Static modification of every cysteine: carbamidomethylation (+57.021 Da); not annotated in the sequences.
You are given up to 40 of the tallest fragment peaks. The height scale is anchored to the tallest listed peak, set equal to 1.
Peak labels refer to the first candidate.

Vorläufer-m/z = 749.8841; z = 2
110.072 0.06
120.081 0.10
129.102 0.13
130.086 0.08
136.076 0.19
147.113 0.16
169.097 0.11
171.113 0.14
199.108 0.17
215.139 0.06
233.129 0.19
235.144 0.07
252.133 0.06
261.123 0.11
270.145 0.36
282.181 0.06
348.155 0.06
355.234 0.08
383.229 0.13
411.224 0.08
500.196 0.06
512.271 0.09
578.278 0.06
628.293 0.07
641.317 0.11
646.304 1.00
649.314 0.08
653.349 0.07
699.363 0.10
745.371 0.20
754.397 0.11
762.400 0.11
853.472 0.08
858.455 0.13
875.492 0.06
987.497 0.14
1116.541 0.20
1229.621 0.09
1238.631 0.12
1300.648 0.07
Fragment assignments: 147.113 [y1] | 646.304 [y6] | 745.371 [y7] | 858.455 [y8] | 987.497 [y9] | 1116.541 [y10] | 1229.621 [y11] | 1300.648 [y12] | 699.363 [y13²⁺] | 199.108 [b2] | 270.145 [b3] | 383.229 [b4] | 512.271 [b5] | 641.317 [b6] | 754.397 [b7] | 853.472 [b8] | 129.102 [y1-H2O] | 130.086 [y1-NH3] | 628.293 [y6-H2O] | 252.133 [b3-H2O] | 171.113 [a2] | 355.234 [a4] | 169.097 [internal-PA] | 282.181 [internal-PAL] | 411.224 [internal-PALE] | 500.196 [internal-PGSEE] | 653.349 [internal-PALEEL]
Matches:
1. TPALEELVPGSEEK - 99%
Modified residues: none
Elemental formula: C65H107N15O25
Theoretical neutral mass: 1497.7563 Da
Cleavages seen: 9 of 13
Neutral mass: 1497.754 Da
Residues the ladder does not order: P9-E13

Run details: The sample is from Homo sapiens. The protein sample was treated with trypsin for digestion. Acquired with HCD fragmentation.